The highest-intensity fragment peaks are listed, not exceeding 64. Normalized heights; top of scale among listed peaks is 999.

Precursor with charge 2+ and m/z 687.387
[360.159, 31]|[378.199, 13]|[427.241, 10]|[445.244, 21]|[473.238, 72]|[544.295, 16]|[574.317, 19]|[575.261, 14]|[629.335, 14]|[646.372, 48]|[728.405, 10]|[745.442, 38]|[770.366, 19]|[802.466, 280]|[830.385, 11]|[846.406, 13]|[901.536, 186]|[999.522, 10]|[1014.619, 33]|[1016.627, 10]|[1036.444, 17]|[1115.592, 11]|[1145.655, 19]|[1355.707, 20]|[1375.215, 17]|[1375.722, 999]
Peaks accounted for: 646.372: y5 | 745.442: y6 +V | 802.466: y7 +G | 901.536: y8 +V | 1014.619: y9 +I | 1145.655: y10 +M | 360.159: b3 +EVM | 473.238: b4 +I | 629.335: b6 +VG | 728.405: b7 +V
Peptide: EVMIVGVGEK(+72.02)IK [medium] / EVMIVGVGEKIK(+72.02) [very low]
The doubt is over which residue is modified.
Protein match: ATP synthase F(1) complex subunit gamma, mitochondrial (Atp5f1c, Q91VR2)
Taxon: Mus musculus
Measured neutral mass: 1372.759 Da

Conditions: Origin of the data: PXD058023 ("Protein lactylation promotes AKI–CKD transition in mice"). Organism of origin: Mus musculus. Experimental condition: material: kidney. Peptides were produced with trypsin as the protease. The instrument in this experiment was timsTOF Pro. Processing: isotope clusters collapsed and converted to charge 1; other peaks left as measured.